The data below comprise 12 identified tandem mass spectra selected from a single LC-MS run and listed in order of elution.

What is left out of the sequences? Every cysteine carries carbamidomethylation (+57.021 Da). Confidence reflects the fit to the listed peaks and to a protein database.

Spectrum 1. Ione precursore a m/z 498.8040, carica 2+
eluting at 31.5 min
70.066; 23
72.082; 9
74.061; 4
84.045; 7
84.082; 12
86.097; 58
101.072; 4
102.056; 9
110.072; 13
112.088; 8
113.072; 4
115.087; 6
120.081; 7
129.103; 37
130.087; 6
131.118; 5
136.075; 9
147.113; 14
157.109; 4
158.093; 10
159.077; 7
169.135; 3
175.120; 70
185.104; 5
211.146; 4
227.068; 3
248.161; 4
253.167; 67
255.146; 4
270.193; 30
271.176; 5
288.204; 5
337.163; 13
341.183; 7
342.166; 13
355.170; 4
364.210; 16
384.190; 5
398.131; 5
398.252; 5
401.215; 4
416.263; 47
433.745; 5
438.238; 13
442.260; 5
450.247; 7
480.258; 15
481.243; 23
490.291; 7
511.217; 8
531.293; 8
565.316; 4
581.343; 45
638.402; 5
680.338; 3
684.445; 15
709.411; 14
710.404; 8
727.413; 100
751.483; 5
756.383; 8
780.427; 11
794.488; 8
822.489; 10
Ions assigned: immonium P at 70.066, immonium V at 72.082, immonium Q-NH3 at 84.045, immonium L/I at 86.097, immonium Q at 101.072, immonium R-NH3 at 112.088, y1-H2O at 157.109, y1-NH3 at 158.093, y1 at 175.120, b2-NH3 at 253.167, b2 at 270.193, y2-NH3 at 271.176, y2 at 288.204, y6++ at 364.210, y3-H2O at 398.252, y3 at 416.263, y7-NH3++ at 433.745, y7++ at 442.260, p-NH3++ at 490.291, y4 at 531.293, b5 at 581.343, y6 at 727.413, a7 at 794.488, b7 at 822.489
Peptide candidates:
* LRPVDQLR (high, 99%)
Backbone bonds with an ion: 6 of 7
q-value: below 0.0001
Observed mass: 995.593 Da

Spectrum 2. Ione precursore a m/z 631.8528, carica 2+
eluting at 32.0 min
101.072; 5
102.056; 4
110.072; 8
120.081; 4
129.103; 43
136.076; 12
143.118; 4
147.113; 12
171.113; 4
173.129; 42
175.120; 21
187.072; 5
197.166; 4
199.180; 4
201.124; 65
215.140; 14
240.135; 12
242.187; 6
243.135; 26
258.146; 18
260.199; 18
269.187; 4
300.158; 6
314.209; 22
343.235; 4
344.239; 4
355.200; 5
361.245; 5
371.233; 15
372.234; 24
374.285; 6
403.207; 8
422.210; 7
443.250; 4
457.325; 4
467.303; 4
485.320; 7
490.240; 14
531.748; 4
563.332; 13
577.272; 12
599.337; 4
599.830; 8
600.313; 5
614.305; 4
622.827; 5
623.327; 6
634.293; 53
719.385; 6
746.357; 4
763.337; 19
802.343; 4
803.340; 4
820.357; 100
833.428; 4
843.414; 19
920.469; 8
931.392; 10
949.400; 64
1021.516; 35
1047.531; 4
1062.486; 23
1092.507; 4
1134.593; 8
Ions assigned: y1 at 175.120, b2 at 242.187, b3 at 343.235, p-NH3++ at 623.327, y6 at 719.385, y7 at 833.428, y8 at 920.469, y9 at 1021.516, y10 at 1134.593
Peptide candidates:
* KITSNCTIGLR (fairly high, 90%)
Backbone bonds with an ion: 6 of 10
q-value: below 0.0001
Observed mass: 1261.691 Da
Another precursor seems to contribute: SLLEGEGSSGGGGR [z=2] - b2 at 201.124, b3 at 314.209, y5 at 403.207, b4 at 443.250, y6 at 490.240, y7 at 577.272, y8 at 634.293, y9 at 763.337, y10 at 820.357, y11 at 949.400, y12 at 1062.486

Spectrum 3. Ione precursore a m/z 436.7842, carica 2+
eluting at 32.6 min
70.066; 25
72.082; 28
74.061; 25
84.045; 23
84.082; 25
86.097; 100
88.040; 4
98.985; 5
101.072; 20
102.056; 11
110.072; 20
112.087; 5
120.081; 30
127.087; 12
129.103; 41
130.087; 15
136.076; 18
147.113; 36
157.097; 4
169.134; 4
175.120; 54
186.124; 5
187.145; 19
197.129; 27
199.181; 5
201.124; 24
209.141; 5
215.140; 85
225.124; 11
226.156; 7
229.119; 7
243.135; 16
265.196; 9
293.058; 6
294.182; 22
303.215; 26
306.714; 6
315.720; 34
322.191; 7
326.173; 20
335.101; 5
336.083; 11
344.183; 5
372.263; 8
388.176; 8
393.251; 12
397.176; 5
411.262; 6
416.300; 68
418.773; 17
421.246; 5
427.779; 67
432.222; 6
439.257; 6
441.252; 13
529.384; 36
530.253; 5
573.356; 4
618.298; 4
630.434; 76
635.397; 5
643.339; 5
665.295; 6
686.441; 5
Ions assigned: immonium T at 74.061, immonium E-H2O at 84.045, immonium K-NH3 at 84.082, immonium L/I at 86.097, a1 at 102.056, immonium R-NH3 at 112.087, y1 at 175.120, a2 at 215.140, b2-H2O at 225.124, b2 at 243.135, y4++ at 265.196, y2 at 303.215, y5-H2O++ at 306.714, y5++ at 315.720, b3-H2O at 326.173, b3 at 344.183, y6++ at 372.263, y3 at 416.300, p-H2O++ at 427.779, b4-H2O at 439.257, y4 at 529.384, y5 at 630.434
Peptide candidates:
* ELTIIKR (high, 99%)
Backbone bonds with an ion: 6 of 6
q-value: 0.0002
Observed mass: 871.554 Da

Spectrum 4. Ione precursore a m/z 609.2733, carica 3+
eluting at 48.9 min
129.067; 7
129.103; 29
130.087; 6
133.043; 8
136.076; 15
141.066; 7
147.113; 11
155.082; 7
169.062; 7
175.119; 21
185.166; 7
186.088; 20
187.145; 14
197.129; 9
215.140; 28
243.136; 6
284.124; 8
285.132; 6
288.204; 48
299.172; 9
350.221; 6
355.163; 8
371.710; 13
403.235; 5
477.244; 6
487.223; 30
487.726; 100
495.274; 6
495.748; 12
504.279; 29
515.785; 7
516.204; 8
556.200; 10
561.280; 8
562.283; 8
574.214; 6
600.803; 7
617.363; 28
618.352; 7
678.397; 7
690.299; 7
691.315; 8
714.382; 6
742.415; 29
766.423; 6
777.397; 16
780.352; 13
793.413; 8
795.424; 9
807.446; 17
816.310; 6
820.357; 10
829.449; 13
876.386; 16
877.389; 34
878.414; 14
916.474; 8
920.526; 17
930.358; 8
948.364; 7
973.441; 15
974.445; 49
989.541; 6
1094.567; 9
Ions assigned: immonium C(cam) at 133.043, immonium Y at 136.076, y1 at 175.119, y2 at 288.204, y3 at 403.235, y4 at 504.279, b8-H2O++ at 516.204, b4-H2O at 556.200, b4 at 574.214, y5 at 617.363, y6 at 777.397, b6-H2O at 816.310, b7-H2O at 930.358, b7 at 948.364
Peptide candidates:
* ECFHPYNTCITDLR (high, 99%)
Backbone bonds with an ion: 8 of 13
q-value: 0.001
Observed mass: 1824.798 Da
Another precursor seems to contribute: ANIVHLM[Oxidation]LSSPEQIQK [z=3] - y1 at 147.113, b2 at 186.088, b3 at 299.172, y6 at 742.415, b7 at 795.424, y7 at 829.449, y8 at 916.474

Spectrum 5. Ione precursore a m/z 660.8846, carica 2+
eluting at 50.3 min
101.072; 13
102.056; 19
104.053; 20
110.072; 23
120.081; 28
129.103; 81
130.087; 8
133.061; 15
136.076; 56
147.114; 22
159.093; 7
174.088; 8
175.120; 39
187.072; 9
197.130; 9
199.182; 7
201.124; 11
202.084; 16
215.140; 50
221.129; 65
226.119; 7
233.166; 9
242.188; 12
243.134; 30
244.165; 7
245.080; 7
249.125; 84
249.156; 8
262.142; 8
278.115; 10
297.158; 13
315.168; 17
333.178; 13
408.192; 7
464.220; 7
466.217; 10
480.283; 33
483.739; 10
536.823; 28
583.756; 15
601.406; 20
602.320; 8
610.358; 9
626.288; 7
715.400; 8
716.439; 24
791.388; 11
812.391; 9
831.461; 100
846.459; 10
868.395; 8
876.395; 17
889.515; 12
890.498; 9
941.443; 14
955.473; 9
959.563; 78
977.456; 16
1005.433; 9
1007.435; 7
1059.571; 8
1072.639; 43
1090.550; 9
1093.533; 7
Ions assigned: immonium F at 120.081, y1 at 175.120, internal TL-H2O at 197.130, internal TL at 215.140, a2 at 221.129, internal IK at 242.188, b2 at 249.125, y8++ at 480.283, y9++ at 536.823, y5 at 601.406, y10++ at 610.358, y6 at 716.439, y7 at 831.461, y8 at 959.563, y9 at 1072.639
Peptide candidates:
* TFIKDDTLLVR (high, 99%)
Backbone bonds with an ion: 7 of 10
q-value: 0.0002
Observed mass: 1319.755 Da

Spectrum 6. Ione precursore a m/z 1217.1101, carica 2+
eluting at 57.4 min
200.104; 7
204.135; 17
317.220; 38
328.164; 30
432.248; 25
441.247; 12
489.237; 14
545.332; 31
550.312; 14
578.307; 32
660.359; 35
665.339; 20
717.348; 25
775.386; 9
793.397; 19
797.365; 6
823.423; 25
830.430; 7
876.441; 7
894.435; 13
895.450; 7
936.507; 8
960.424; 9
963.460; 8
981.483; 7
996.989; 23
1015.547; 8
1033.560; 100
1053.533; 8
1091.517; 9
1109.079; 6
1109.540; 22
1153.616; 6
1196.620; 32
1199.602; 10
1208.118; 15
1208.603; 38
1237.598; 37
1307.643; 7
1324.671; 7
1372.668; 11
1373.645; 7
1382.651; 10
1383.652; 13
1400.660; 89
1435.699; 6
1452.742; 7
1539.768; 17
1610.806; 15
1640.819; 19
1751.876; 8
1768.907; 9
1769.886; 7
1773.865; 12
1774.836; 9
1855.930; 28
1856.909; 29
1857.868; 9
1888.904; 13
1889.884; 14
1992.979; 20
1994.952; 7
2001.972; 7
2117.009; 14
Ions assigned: b2 at 200.104, y2 at 204.135, y3 at 317.220, b3 at 328.164, y4 at 432.248, b4 at 441.247, internal PLYD at 489.237, y5 at 545.332, a5 at 550.312, b5 at 578.307, y6 at 660.359, b6 at 665.339, internal PLYDLD at 717.348, b7-H2O at 775.386, b7 at 793.397, y7 at 823.423, b8-H2O at 876.441, y8 at 936.507, b9-H2O at 963.460, b9 at 981.483, y17++ at 996.989, y9-H2O at 1015.547, y9 at 1033.560, y18++ at 1053.533, b10-H2O at 1091.517, b10 at 1109.540, y10 at 1196.620, p-NH3++ at 1208.603, b11 at 1237.598, y11 at 1324.671, a12 at 1372.668, b12-H2O at 1382.651, b12-H2O isotope at 1383.652, b12 at 1400.660, y12 at 1452.742, y13 at 1539.768, b14 at 1610.806, y14 at 1640.819, b15 at 1773.865, y16 at 1855.930, b16 at 1888.904, y17 at 1992.979, b17 at 2001.972, b18 at 2117.009
Peptide candidates:
* AQQIHSQTSQQYPLYDLDLGK (high, 99%)
Backbone bonds with an ion: 18 of 20
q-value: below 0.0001
Observed mass: 2432.206 Da

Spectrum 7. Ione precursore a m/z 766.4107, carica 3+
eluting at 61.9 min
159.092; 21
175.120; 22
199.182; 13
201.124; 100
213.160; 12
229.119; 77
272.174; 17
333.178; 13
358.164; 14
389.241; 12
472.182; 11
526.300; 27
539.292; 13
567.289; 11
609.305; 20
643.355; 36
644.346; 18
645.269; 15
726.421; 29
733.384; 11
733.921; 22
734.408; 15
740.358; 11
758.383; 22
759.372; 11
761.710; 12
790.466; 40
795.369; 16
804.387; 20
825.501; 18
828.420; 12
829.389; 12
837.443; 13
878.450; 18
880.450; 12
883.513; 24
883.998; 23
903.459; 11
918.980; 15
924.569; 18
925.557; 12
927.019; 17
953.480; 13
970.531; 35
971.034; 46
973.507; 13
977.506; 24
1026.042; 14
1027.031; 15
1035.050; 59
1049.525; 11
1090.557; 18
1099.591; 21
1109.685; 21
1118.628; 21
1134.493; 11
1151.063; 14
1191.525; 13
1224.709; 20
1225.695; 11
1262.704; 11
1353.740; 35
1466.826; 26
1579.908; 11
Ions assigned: immonium W at 159.092, a2 at 201.124, b2 at 229.119, b3 at 358.164, y3 at 389.241, y4 at 526.300, y6 at 726.421, y19+++ at 733.384, y13++ at 733.921, y14++ at 790.466, y7 at 825.501, b15-NH3++ at 828.420, y15++ at 883.513, y8 at 924.569, y16++ at 927.019, y17++ at 970.531, y17++ isotope at 971.034, y18-H2O++ at 1026.042, y18++ at 1035.050, y19-H2O++ at 1090.557, y19++ at 1099.591, y10 at 1109.685, y11 at 1224.709, y12 at 1353.740, y13 at 1466.826, y14 at 1579.908
Peptide candidates:
* VEESSWLIEDGKVVTVHLEK (high, 99%)
Backbone bonds with an ion: 15 of 19
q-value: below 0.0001
Observed mass: 2296.210 Da

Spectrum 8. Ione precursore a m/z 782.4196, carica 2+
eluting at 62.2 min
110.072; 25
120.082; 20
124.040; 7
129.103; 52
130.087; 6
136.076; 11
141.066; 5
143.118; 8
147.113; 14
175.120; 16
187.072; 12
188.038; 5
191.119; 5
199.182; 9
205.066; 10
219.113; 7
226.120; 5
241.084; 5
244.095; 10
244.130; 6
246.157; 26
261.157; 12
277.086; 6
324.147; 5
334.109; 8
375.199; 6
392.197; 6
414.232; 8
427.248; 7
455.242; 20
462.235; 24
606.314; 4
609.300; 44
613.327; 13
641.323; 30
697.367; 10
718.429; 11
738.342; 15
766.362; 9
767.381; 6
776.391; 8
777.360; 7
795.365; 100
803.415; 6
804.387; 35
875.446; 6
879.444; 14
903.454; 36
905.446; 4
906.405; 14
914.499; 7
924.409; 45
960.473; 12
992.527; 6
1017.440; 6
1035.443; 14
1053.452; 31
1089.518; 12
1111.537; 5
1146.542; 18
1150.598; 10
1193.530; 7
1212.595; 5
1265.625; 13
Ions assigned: y1-H2O at 129.103, y1-NH3 at 130.087, a2 at 143.118, y1 at 147.113, y2-NH3 at 244.130, y2 at 261.157, y3 at 392.197, b4 at 414.232, y12++ at 697.367, y6 at 766.362, y7 at 879.444, y8 at 992.527, y10 at 1150.598, y11 at 1265.625
Peptide candidates:
* GLKDGTILCTLMNK (fairly high, 90%)
Backbone bonds with an ion: 9 of 13
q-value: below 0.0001
Observed mass: 1562.825 Da
Another precursor seems to contribute: AFVHWYVGEGM[Oxidation]EEGEFSEAR [z=3] - y1 at 175.120, b2 at 219.113, y2 at 246.157, y3 at 375.199, b4 at 455.242, y4 at 462.235, y5 at 609.300, b5 at 641.323, y6 at 738.342, y7 at 795.365, b6 at 804.387, b7 at 903.454, y8 at 924.409, b8 at 960.473, y9 at 1053.452, b9 at 1089.518, b10 at 1146.542

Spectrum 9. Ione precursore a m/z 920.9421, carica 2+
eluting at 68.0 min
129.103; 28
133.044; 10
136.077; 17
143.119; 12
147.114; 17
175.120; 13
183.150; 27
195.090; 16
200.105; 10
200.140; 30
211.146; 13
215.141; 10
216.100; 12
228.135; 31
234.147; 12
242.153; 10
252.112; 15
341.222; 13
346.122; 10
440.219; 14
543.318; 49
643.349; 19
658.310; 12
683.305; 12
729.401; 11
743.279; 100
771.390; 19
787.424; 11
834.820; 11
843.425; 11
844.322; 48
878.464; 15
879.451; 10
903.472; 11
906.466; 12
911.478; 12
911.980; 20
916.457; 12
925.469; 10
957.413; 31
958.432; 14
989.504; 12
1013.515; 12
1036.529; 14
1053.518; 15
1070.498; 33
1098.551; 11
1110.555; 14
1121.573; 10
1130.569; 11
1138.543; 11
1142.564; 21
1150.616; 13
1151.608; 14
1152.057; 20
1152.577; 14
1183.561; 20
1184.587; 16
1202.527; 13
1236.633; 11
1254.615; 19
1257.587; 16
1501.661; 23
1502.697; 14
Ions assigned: immonium C(cam) at 133.044, b3 at 242.153, b7 at 658.310, y6 at 743.279, b8 at 771.390, y7 at 844.322, y8 at 957.413, y9 at 1070.498, y10 at 1183.561, y11 at 1254.615
Peptide candidates:
* AGLCGQALLLTPQDCSH (fairly high, 90%)
Backbone bonds with an ion: 7 of 16
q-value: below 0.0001
Observed mass: 1839.870 Da

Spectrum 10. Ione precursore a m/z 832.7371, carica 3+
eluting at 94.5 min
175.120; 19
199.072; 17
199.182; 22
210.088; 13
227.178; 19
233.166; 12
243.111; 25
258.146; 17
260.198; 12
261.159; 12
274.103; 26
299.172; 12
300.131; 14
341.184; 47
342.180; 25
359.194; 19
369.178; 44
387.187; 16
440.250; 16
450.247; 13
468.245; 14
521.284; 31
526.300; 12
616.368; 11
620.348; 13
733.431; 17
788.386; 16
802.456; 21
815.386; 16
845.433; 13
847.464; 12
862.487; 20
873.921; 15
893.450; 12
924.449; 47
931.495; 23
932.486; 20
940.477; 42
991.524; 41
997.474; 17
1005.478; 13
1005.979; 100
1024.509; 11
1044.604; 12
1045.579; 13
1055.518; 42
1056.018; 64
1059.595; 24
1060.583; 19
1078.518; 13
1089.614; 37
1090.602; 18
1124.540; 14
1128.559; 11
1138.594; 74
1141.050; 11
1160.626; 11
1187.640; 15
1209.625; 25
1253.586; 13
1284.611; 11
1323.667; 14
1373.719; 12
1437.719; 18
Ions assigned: b2-H2O at 199.072, internal SGL at 258.146, y2 at 260.198, b3 at 274.103, a4 at 359.194, b4-H2O at 369.178, b4 at 387.187, b5-H2O at 468.245, y8-H2O++ at 521.284, y5 at 616.368, y6 at 802.456, y13++ at 873.921, y14++ at 924.449, y7 at 931.495, y15-NH3++ at 997.474, y15++ at 1005.979, y16++ at 1055.518, y16++ isotope at 1056.018, y8 at 1059.595, y9 at 1187.640, y10 at 1373.719
Peptide candidates:
* ESGLVYTEDEWQKEWNELIK (high, 99%)
Backbone bonds with an ion: 12 of 19
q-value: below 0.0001
Observed mass: 2495.189 Da
Another precursor seems to contribute: LLNNAFEELVAFQR [z=2] - y1 at 175.120, b2 at 227.178, y3 at 450.247, b5 at 526.300, y8 at 991.524, y9 at 1138.594, y10 at 1209.625, y11 at 1323.667, y12 at 1437.719

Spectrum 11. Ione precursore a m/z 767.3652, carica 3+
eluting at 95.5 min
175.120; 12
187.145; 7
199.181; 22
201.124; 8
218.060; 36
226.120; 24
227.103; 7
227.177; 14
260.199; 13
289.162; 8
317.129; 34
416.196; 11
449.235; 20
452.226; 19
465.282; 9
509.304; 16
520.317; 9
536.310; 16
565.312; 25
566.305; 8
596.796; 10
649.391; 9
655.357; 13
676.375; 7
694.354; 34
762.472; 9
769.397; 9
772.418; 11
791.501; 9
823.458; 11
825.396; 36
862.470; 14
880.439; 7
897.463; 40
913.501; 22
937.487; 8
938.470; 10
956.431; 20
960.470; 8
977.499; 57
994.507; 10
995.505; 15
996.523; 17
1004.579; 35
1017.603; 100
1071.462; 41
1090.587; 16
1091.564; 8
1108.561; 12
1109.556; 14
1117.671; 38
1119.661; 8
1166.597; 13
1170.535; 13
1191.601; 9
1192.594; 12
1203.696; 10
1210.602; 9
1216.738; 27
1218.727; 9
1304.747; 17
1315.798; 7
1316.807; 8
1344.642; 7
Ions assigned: y1 at 175.120, a2 at 199.181, b2 at 227.177, y2 at 289.162, y3 at 452.226, y4 at 565.312, y5 at 694.354, y6 at 825.396, y7 at 956.431, y8 at 1071.462, y9 at 1170.535, b13 at 1344.642
Peptide candidates:
* LLSNGWETASAVDMMELYNR (high, 99%)
Backbone bonds with an ion: 10 of 19
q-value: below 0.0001
Observed mass: 2299.074 Da
Another precursor seems to contribute: GCVVLNQLLFELK [z=2] - b2 at 218.060, y2 at 260.199, b3 at 317.129, b4 at 416.196, y4 at 536.310, y5 at 649.391, y8 at 1004.579, y9 at 1117.671, y10 at 1216.738, y11 at 1315.798

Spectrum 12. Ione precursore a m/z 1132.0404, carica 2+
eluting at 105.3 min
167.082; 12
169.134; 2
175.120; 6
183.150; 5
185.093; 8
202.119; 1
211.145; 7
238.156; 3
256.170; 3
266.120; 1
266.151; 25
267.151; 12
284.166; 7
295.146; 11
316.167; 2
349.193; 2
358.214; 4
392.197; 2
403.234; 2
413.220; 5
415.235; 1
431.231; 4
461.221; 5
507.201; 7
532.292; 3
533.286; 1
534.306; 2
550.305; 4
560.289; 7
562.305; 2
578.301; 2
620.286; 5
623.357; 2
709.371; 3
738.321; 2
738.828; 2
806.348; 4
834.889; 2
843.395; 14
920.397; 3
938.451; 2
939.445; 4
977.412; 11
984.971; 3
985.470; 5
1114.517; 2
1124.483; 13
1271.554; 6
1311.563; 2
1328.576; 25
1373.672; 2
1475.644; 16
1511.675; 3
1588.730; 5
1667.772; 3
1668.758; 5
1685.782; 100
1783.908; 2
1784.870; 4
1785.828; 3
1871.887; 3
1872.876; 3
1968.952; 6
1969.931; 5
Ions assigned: internal PS-H2O at 167.082, y1 at 175.120, internal PL-CO at 183.150, internal PS at 185.093, internal PL at 211.145, a2 at 267.151, b2 at 295.146, internal PLF at 358.214, b3 at 392.197, internal PLFG at 415.235, internal FPSV at 431.231, b4-H2O at 461.221, y4 at 507.201, a5 at 550.305, b5-H2O at 560.289, internal PLFGF at 562.305, b5 at 578.301, y5 at 620.286, internal PLFGFF at 709.371, y13++ at 738.321, y13++ isotope at 738.828, y7 at 806.348, y15-NH3++ at 834.889, y15++ at 843.395, y8 at 920.397, y9 at 977.412, y18++ at 984.971, y18++ isotope at 985.470, y10 at 1124.483, y11 at 1271.554, y12 at 1328.576, y13 at 1475.644, y14 at 1588.730, y15-H2O at 1667.772, y15-NH3 at 1668.758, y15 at 1685.782, y17 at 1871.887, y17 isotope at 1872.876, y18 at 1968.952
Peptide candidates:
* FFPSVPLFGFFGNGEIGCDR (high, 99%)
Backbone bonds with an ion: 14 of 19
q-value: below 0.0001
Observed mass: 2262.066 Da

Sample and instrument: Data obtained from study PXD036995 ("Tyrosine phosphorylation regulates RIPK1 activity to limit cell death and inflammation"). The sample was taken from Homo sapiens. The sample: strain: HEK293T; material: cells; genotype: overexpression of Flag-tagged human RIPK1; treatment: anti-Flag pull-down of Flag-RIPK1; extract: anti-Flag immunoprecipitate, in-gel tryptic digest. Digestion was done with trypsin. The mass spectrometer used was Orbitrap Fusion, with HCD as the fragmentation method.